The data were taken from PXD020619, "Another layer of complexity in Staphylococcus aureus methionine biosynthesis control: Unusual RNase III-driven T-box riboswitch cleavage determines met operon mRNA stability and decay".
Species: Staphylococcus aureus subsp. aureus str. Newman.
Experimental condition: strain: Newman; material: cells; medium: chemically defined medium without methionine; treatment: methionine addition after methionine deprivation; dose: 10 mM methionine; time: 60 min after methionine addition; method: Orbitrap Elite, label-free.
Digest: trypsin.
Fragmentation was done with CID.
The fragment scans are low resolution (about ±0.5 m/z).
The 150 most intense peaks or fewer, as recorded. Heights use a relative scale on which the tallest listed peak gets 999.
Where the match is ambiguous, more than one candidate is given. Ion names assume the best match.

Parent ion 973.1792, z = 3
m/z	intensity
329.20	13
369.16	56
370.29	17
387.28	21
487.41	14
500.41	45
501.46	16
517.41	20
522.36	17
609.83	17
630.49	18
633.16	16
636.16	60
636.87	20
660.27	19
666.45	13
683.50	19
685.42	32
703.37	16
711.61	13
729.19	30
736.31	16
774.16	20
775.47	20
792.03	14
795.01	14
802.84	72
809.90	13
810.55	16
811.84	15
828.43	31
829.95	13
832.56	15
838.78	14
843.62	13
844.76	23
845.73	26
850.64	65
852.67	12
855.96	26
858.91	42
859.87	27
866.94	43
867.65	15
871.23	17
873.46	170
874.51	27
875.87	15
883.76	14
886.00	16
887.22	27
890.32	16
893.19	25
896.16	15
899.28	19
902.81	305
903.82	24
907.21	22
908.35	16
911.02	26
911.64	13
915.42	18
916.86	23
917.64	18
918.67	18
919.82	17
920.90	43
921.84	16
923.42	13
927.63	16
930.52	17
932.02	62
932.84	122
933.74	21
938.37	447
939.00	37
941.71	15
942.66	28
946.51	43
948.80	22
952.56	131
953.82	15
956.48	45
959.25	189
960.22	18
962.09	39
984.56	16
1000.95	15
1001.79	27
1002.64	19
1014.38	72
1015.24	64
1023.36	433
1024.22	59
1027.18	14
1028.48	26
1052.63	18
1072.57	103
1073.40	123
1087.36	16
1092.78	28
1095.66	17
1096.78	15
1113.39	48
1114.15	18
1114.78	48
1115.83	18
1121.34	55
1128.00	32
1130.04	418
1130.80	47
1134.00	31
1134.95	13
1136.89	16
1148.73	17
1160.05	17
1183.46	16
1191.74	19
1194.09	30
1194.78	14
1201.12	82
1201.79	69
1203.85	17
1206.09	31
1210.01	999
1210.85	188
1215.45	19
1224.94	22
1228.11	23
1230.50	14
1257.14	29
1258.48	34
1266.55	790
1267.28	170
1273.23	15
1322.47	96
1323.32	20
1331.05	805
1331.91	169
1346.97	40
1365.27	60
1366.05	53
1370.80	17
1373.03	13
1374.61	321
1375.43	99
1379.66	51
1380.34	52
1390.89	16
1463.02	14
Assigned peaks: 369.16 (b3-18), 370.29 (b3-18 13C), 387.28 (b3), 500.41 (b4), 501.46 (b4 13C), 685.42 (y12^2), 873.46 (b7), 874.51 (b7 13C), 902.81 (y16^2), 959.25 (y17^2 or b17^2), 1023.36 (y18^2), 1072.57 (y19^2), 1114.78 (b9), 1115.83 (b9 13C), 1130.04 (y20^2), 1201.12 (y21-17^2 or y21-18^2), 1210.01 (y21^2), 1266.55 (y22^2), 1331.05 (y23^2), 1374.61 (y24^2)
Likeliest peptide: (+57.02)-ISELC(+57.02)NVQISIFSVGPDREQTNLLK [85%]
Mass error: +4.9 ppm | Bond coverage: 9 of 24 | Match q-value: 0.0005 | Source protein: Adenylosuccinate synthetase (purA, P65884) | Protein positions: 400-424 | Order taken from the database: Q8-I9, S10-S13, V14-K25